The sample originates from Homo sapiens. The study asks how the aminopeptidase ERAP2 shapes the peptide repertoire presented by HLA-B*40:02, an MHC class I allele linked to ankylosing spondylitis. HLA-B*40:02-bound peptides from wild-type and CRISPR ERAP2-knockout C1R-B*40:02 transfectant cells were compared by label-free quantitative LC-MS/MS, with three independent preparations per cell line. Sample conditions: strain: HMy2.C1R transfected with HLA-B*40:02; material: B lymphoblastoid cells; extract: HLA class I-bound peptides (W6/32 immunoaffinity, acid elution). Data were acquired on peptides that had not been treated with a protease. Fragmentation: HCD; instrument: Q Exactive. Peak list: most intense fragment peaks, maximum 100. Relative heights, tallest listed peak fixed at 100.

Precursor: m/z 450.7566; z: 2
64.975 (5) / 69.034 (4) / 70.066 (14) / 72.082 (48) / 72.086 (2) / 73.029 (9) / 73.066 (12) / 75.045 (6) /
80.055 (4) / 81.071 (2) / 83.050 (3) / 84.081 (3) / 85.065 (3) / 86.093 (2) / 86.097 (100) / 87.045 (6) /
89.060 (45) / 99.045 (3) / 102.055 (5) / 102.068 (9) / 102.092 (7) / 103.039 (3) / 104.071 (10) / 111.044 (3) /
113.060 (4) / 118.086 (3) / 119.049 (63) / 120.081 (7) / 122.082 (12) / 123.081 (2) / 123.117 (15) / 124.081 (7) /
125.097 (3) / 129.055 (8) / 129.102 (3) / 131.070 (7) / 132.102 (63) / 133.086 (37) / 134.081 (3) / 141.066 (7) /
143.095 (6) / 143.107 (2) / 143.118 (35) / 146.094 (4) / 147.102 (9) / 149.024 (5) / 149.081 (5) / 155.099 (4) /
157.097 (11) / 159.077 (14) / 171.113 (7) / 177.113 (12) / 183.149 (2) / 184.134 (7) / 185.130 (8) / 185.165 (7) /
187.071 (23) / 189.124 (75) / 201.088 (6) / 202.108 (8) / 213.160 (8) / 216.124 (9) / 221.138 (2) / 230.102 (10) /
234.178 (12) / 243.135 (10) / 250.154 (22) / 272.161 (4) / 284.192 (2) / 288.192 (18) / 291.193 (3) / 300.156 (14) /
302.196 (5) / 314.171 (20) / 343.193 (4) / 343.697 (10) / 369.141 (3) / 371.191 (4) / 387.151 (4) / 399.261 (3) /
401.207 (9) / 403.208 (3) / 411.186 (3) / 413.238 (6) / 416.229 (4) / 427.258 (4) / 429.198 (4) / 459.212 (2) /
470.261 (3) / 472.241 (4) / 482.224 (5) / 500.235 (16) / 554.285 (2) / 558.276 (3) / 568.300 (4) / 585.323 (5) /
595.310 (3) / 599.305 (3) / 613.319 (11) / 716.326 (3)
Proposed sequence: GELEAIVGL
Assignment confidence: very high, 99%
Close rivals: none found
Monoisotopic mass: 899.4964 Da; Error: +2.5 ppm; Intensity explained: 43%; Cleavages seen: 7 of 8; From protein: Eukaryotic elongation factor 2 kinase (EEF2K, O00418); Protein positions: 562-570
Fragment annotation: 132.102 y1 +L; 189.124 y2 +G; 288.192 y3 +V; 187.071 b2 +GE; 300.156 b3 +L; 429.198 b4 +E; 500.235 b5 +A; 613.319 b6 +I; 171.113 y2-H2O; 411.186 b4-H2O; 482.224 b5-H2O; 595.310 b6-H2O; 159.077 a2; 272.161 a3; 472.241 a5; 585.323 a6; 314.171 internal LEA; 413.238 internal EAIV; 427.258 internal LEAI; 72.082 V immonium; 86.097 L/I immonium; 102.055 E immonium